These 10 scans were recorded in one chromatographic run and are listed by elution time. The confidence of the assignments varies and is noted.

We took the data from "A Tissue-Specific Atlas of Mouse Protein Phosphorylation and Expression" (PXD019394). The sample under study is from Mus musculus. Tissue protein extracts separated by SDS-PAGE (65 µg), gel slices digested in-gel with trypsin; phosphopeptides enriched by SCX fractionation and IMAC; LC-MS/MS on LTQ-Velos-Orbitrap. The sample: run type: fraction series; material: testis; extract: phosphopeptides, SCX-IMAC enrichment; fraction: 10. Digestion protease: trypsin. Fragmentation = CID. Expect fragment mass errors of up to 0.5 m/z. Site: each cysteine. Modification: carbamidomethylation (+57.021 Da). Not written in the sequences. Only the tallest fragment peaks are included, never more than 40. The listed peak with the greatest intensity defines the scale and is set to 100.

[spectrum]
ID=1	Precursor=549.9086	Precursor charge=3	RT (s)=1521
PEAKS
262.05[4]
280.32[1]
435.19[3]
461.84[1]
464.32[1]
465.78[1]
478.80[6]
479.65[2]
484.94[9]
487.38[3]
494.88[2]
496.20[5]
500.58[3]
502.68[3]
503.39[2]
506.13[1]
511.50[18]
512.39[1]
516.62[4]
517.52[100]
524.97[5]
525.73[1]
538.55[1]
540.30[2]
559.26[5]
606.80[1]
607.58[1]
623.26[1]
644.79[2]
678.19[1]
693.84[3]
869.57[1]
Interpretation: S[Phospho]TS[Phospho]KSKPNVPAESR (tentative, 45%); alternatively S[Phospho]T[Phospho]SKSKPNVPAESR (speculative, 15%); alternatively ST[Phospho]S[Phospho]KSKPNVPAESR (speculative, 15%); alternatively S[Phospho]TSKS[Phospho]KPNVPAESR (speculative, 5%); alternatively anything else (speculative, 20%)
Localization is not certain.
Measured neutral mass: 1646.704 Da
Annotated peaks for the first candidate: {"517.52": "precursor-H3PO4+++", "559.26": "y5", "496.20": "b9-H3PO4++", "262.05": "y2", "693.84": "b12++", "435.19": "y8++", "644.79": "b12-H3PO4++"}

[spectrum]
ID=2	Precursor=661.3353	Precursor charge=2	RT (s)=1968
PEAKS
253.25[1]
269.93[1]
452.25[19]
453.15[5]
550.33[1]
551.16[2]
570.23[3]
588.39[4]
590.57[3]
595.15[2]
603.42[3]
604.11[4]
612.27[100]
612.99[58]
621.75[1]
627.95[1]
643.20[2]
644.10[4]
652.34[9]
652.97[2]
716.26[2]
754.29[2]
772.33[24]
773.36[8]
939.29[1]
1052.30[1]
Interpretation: LRLS[Phospho]PSPTSQR (good, 90%)
Theoretical neutral mass: 1320.6551 Da | Backbone bonds with an ion: 2 of 10 | Source protein: Prelamin-A/C (Lmna, P48678) | Position in protein: 387-397 | Measured neutral mass: 1320.656 Da
Annotated peaks: {"612.27": "precursor-H3PO4++", "772.33": "y7", "452.25": "b4-H3PO4", "652.34": "precursor-H2O++", "773.36": "y7 M+1", "453.15": "b4-H3PO4 M+1", "588.39": "y5", "570.23": "y5-H2O", "716.26": "b6-H2O", "754.29": "y7-H2O"}

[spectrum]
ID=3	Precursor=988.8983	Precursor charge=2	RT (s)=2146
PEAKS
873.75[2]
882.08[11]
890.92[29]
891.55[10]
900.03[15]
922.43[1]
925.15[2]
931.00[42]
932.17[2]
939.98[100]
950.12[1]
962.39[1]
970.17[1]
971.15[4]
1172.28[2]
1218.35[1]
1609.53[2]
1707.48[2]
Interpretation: RLS[Phospho]NSSLCS[Phospho]IEEEHR (speculative, 10%); alternatively RLSNS[Phospho]SLCS[Phospho]IEEEHR (speculative, 10%); alternatively RLSNSS[Phospho]LCS[Phospho]IEEEHR (speculative, 10%); alternatively RLS[Phospho]NSS[Phospho]LCSIEEEHR (speculative, 10%); alternatively anything else (tentative, 60%)
Localization is not certain.
Measured neutral mass: 1975.782 Da
Annotated peaks for the first candidate: {"939.98": "precursor-H3PO4++", "1609.53": "y13-H3PO4"}

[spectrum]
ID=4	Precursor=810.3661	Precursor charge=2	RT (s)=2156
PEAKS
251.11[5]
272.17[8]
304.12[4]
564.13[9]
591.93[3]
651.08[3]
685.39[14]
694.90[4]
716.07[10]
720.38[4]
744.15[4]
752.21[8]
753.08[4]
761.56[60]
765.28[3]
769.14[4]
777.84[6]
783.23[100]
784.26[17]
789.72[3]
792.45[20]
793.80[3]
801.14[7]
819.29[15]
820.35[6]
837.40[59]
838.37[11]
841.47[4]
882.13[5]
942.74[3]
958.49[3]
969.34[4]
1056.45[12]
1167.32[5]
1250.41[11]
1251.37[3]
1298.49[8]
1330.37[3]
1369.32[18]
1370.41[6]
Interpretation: HLALESSVPSCS[Phospho]PR (good, 85%); alternatively HLALESSVPS[Phospho]CSPR (speculative, 15%)
Localization is not certain.
Theoretical neutral mass: 1618.7175 Da | Backbone bonds with an ion: 6 of 13 | Source protein: Protein TASOR 2 (Tasor2, Q5DTT3) | Position in protein: 1529-1542 | Measured neutral mass: 1618.718 Da
Annotated peaks for the first candidate: {"783.23": "y6", "761.56": "precursor-H3PO4++", "837.40": "b8", "819.29": "b8-H2O", "685.39": "y12++ or y6-H3PO4", "1056.45": "y9", "838.37": "b8 M+1", "1250.41": "b12-H3PO4", "564.13": "b5", "1298.49": "y11", "272.17": "y2", "820.35": "b8-H2O M+1", "251.11": "b2", "1167.32": "y10-H2O", "969.34": "y8", "304.12": "b3-H2O", "720.38": "b7-H2O", "1251.37": "b12-H3PO4 M+1", "958.49": "y9-H3PO4", "765.28": "y6-H2O", "1330.37": "b12-H2O"}

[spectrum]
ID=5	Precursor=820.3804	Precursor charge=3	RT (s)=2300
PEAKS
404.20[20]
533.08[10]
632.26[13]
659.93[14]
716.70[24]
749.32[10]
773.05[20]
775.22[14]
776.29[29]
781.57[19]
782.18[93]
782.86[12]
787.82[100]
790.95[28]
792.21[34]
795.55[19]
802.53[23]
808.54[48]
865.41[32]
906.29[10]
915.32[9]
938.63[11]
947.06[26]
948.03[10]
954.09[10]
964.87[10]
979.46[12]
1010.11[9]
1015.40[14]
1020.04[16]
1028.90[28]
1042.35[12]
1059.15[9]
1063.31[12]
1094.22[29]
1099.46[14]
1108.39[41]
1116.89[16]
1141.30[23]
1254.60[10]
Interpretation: VKATS[Phospho]PKSPSAALNDS[Phospho]LVECPK (fair, 75%); alternatively VKATSPKS[Phospho]PSAALNDS[Phospho]LVECPK (speculative, 15%); alternatively VKAT[Phospho]SPKSPSAALNDS[Phospho]LVECPK (speculative, 10%)
Localization is not certain.
Source protein: Centrosomal protein of 55 kDa (Cep55, Q8BT07) | Position in protein: 419-440 | Measured neutral mass: 2458.119 Da
Annotated peaks for the first candidate: {"787.82": "precursor-H3PO4+++", "808.54": "b16-H3PO4++", "1108.39": "b20++", "792.21": "b7", "865.41": "b17-H3PO4++", "1028.90": "b19++", "790.95": "y14++", "947.06": "y17++", "716.70": "b14++", "1141.30": "y9", "404.20": "y3", "1116.89": "y20++", "659.93": "b13++", "775.22": "b7-NH3", "1099.46": "b20-H2O++", "632.26": "y5", "1063.31": "b10", "979.46": "b19-H3PO4++", "1254.60": "y10", "533.08": "y4"}

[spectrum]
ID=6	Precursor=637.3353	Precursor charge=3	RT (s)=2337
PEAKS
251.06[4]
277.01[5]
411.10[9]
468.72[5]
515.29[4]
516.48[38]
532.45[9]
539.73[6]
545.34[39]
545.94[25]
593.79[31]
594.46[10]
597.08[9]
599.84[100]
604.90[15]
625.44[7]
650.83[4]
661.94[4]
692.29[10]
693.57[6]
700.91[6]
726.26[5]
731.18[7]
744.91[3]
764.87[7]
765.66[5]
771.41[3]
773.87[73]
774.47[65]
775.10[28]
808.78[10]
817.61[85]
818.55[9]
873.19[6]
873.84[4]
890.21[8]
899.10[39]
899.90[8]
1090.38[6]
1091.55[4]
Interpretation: [Acetyl]-AYSPQEEKDKVVFVTK (firm, 99%)
Theoretical neutral mass: 1908.9833 Da | Backbone bonds with an ion: 7 of 15 | Source protein: Expressed sequence AU015836 (AU015836, B1ASY6) | Position in protein: 2-17 | Measured neutral mass: 1908.984 Da
Annotated peaks: {"599.84": "y15+++", "817.61": "y14++", "773.87": "y13++", "899.10": "y15++", "516.48": "y13+++", "545.94": "b9++", "808.78": "y14-H2O++ or y14-NH3++", "692.29": "y6", "532.45": "y9++", "411.10": "y7++", "597.08": "y10++", "890.21": "y15-H2O++", "1090.38": "b9", "277.01": "b2", "1091.55": "b9 M+1"}

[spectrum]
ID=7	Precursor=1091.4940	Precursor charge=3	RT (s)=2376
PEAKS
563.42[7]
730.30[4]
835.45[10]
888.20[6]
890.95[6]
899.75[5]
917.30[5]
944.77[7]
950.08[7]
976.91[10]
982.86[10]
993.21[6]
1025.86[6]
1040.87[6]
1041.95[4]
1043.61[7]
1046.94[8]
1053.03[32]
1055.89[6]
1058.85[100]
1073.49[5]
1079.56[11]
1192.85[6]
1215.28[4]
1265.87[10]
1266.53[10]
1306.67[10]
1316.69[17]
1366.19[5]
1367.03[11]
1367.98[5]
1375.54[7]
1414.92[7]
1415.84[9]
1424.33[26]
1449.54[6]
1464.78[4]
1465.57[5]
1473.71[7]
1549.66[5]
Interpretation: YYVNTTTNETTWERPSSSPGISAS[Phospho]PGPHR (fair, 80%); alternatively YYVNTTTNETTWERPSSSPGIS[Phospho]ASPGPHR (speculative, 5%); alternatively YYVNTTTNETTWERPSSS[Phospho]PGISASPGPHR (speculative, 5%)
Localization is not certain.
Source protein: Growth arrest-specific protein 7 (Gas7, F6QB26) | Position in protein: 94-122 | Measured neutral mass: 3271.460 Da
Annotated peaks for the first candidate: {"1058.85": "precursor-H3PO4+++", "1316.69": "y24++", "1367.03": "y25++", "982.86": "y27+++", "1306.67": "b24-H3PO4++", "1265.87": "y23++", "976.91": "y27-H2O+++", "835.45": "y16++", "1415.84": "y15-H3PO4 or y26-NH3++", "563.42": "y5", "1043.61": "y19++", "1473.71": "y27++", "1375.54": "y26-H3PO4++", "993.21": "y18++", "890.95": "y17-H2O++", "1549.66": "b28++", "1464.78": "y27-H2O++", "730.30": "y6"}

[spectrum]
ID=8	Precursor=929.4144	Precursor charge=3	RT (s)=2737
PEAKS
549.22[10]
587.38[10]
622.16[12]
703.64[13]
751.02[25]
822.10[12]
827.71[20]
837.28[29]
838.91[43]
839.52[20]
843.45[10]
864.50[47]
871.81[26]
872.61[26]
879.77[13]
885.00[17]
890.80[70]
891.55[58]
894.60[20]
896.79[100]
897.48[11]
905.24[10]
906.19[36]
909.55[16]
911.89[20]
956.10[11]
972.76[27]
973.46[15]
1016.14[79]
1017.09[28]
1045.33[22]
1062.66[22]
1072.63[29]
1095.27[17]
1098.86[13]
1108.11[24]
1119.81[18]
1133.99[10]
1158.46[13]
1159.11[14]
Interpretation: SS[Phospho]SETALSSLAGDDIVKDHEDTCIR (tentative, 40%); alternatively S[Phospho]SSETALSSLAGDDIVKDHEDTCIR (speculative, 30%); alternatively SSS[Phospho]ETALSSLAGDDIVKDHEDTCIR (speculative, 25%)
Localization is not certain.
Source protein: Cerebellar degeneration-related protein 2 (Cdr2, P97817) | Position in protein: 308-332 | Measured neutral mass: 2785.221 Da
Annotated peaks for the first candidate: {"896.79": "precursor-H3PO4+++", "1016.14": "y18++", "838.91": "b24-H3PO4+++ or y23-H2O+++", "1072.63": "y19++", "837.28": "y14++", "972.76": "y17++", "751.02": "y12++", "1108.11": "y20++", "1045.33": "y8", "1119.81": "b21++", "1158.46": "y21++", "549.22": "y4", "843.45": "b8", "587.38": "y9++"}

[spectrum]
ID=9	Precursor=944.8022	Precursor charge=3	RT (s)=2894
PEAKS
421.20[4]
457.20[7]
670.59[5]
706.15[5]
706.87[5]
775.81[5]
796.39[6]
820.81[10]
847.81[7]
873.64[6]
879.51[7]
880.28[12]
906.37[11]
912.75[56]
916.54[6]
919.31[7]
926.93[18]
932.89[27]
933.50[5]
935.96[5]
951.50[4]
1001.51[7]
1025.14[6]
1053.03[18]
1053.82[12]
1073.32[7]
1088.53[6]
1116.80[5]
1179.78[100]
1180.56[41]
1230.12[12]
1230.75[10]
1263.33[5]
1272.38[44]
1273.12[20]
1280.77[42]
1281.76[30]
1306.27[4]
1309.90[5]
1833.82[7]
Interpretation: TNGTTPGVTIMQTDALGPAFENTKDPR (tentative, 60%); alternatively anything else (tentative, 40%)
Measured neutral mass: 2831.385 Da
Annotated peaks: {"1179.78": "y22++", "1280.77": "y24++", "1053.03": "y19++", "1230.12": "y23++", "880.28": "y16++", "820.81": "y23+++ or b17-H2O++", "457.20": "b5-H2O", "1073.32": "b11"}

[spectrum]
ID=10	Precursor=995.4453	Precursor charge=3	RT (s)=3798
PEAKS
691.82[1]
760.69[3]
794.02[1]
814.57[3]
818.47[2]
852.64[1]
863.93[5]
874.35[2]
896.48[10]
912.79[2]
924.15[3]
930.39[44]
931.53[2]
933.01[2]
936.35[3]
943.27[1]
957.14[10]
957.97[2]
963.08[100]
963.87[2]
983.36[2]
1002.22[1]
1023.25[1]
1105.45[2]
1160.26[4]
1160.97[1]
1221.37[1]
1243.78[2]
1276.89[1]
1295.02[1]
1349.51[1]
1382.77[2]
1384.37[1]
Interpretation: S[Phospho]LMSS[Phospho]PEDLTKDFEELKAEEIDVAK (tentative, 50%); alternatively SLMS[Phospho]S[Phospho]PEDLTKDFEELKAEEIDVAK (speculative, 30%); alternatively S[Phospho]LMS[Phospho]SPEDLTKDFEELKAEEIDVAK (speculative, 5%); alternatively anything else (speculative, 15%)
Localization is not certain.
Source protein: Microtubule-associated protein 1B (Map1b, P14873) | Position in protein: 825-849 | Measured neutral mass: 2983.314 Da
Annotated peaks for the first candidate: {"963.08": "precursor-H3PO4+++", "896.48": "y23-H2O+++ or y23-NH3+++", "1160.26": "y20++", "924.15": "y16-H2O++", "818.47": "y14++"}